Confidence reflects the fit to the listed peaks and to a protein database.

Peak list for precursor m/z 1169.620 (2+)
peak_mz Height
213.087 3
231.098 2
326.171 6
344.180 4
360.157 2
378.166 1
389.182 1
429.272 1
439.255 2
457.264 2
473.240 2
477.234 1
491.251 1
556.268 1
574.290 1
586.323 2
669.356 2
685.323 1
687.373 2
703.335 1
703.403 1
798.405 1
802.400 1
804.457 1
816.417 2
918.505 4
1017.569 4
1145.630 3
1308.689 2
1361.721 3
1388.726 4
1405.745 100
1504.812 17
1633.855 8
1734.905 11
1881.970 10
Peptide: ETIIFTEVPYQVNTTNLVTR
P(correct): 99%
Modified residues: none | Chemical formula: C105H168N26O34 | Theoretical neutral mass: 2337.2216 Da | Matched intensity: 93% | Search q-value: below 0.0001 | Protein: DNA gyrase subunit A (gyrA, A0A0B7GWI4) | Protein positions: 260-279 | Neutral mass: 2337.225 Da | Order taken from the database: E1-T2, T15-R20
Matched peaks:
1405.745  y12+
1504.812  y13+
1734.905  y15+
1881.970  y16+
1633.855  y14+
326.171  b3-H2O+
1388.726  y12-NH3+
918.505  y8+
344.180  b3+
1017.569  y9+
1145.630  y10+
213.087  b2-H2O+
231.098  b2+
1308.689  y11+
457.264  b4+
439.255  b4-H2O+
360.157  FTE-H2O internal
816.417  b7-H2O+
687.373  b6-H2O+
586.323  b5-H2O+
491.251  IFTE internal
378.166  FTE internal
389.182  PYQ internal
477.234  FTEV internal
703.403  y6+
429.272  a4+
804.457  y7+

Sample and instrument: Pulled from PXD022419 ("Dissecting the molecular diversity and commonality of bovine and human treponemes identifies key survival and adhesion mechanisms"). The sample: organism: Treponema phagedenis; material: cell pellet. Enzyme used for proteolysis: trypsin. For these measurements the instrument was Q Exactive.